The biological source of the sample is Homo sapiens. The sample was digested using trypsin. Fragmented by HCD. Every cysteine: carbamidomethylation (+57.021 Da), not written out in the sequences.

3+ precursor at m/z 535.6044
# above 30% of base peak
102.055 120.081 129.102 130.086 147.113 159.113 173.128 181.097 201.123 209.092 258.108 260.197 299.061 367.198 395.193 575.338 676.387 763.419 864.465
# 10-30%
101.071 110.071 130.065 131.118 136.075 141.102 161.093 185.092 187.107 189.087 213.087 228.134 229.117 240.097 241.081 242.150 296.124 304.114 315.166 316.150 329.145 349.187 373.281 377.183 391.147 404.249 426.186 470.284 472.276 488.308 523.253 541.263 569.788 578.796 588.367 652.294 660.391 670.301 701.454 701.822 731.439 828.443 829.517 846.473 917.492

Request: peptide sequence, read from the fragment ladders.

Precursor at m/z 535.6044 and 3+, hence neutral mass 1603.791 Da.

From a start of water plus a proton (19.018), the y ions read from the C-terminal end:
y1 147.113: +128.095 = K
y2 260.197: +113.084 = L/I
y3 373.281: +113.084 = L/I
y4 488.308: +115.027 = D
y5 575.338: +87.030 = S
y6 676.387: +101.049 = T
y7 763.419: +87.032 = S
y8 864.465: +101.046 = T
Gap from the last y ion to MH+: 740.33 = unidentified residues

Starting from a proton (1.007), the b series reads from the N-terminus:
b? 541.263: +540.256 = unidentified residues
b? 670.301: +129.038 = E

Across the two ladders, b 670.301 to the complement of y 864.465: 71.04 = A

Partial sequence: [540.256 Da]EATSTSDLLK. I and L are not distinguished.

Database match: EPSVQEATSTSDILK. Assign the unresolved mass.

540.256 = EPSVQ (calculated 540.254)
The whole peptide comes to 1603.794 Da, against 1603.791 measured.

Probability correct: 0.99
Ion assignments:
209.092  b2-H2O
147.113  y1
763.419  y7
129.102  y1-H2O
676.387  y6
864.465  y8
575.338  y5
260.197  y2
130.086  y1-NH3
395.193  b4-H2O
102.055  a1
670.301  b6
652.294  b6-H2O
101.071  Imm-Q
523.253  b5-H2O
373.281  y3
541.263  b5
329.145  QEA internal
315.166  SVQ internal
296.124  b3-H2O
488.308  y4
391.147  STSD internal
917.492  y9-H2O
316.150  SDI internal
304.114  TSD internal